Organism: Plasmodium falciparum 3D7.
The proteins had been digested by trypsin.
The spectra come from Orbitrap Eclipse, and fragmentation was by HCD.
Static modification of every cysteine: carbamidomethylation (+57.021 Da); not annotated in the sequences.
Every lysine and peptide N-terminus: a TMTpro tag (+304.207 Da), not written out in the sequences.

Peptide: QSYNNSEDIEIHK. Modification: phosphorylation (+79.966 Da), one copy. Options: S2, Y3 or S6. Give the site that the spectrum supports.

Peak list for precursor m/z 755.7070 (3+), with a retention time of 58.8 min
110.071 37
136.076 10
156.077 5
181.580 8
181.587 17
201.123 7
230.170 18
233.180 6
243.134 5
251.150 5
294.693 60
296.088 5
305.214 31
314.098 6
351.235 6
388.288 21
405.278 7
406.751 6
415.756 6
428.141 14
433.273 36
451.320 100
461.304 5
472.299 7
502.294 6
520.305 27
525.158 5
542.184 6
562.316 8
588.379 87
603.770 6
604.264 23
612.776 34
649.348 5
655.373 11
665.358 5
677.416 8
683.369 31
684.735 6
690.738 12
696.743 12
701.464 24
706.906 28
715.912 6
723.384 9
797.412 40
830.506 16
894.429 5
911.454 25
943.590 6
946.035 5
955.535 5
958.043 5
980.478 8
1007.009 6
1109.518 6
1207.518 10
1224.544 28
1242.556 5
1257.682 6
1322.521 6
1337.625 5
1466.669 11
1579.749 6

S6 accounts for b3+ at 683.369, b4+ at 797.412 and b5+ at 911.454, which Y3 cannot do. b2+ at 520.305, b3+ at 683.369 and b4+ at 797.412 will fit S6 but will not fit S2. The site is S6, that is, QSYNNS[Phospho]EDIEIHK.

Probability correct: 99%
What each peak is: imm(H) (110.071) | imm(Y) (136.076) | internal IE (243.134) | internal IH (251.150) | y2++ (294.693) | intact tag (305.214) | y3++ (351.235) | a1+ (405.278) | y4-H2O++ (406.751) | y4++ (415.756) | b1+ (433.273) | y1+ (451.320) | y5++ (472.299) | b2-H2O+ (502.294) | b2+ (520.305) | internal S[Phospho]EDI (525.158) | y2+ (588.379) | a3+ (655.373) | b3-H2O+ (665.358) | b3+ (683.369) | y3+ (701.464) | b4+ (797.412) | y4+ (830.506) | b5-NH3+ (894.429) | b5+ (911.454) | y5+ (943.590) | b6-H3PO4+ (980.478) | b7-H3PO4+ (1109.518) | b8-H3PO4+ (1224.544) | b8+ (1322.521) | b9-H3PO4+ (1337.625) | b10-H3PO4+ (1466.669) | b11-H3PO4+ (1579.749)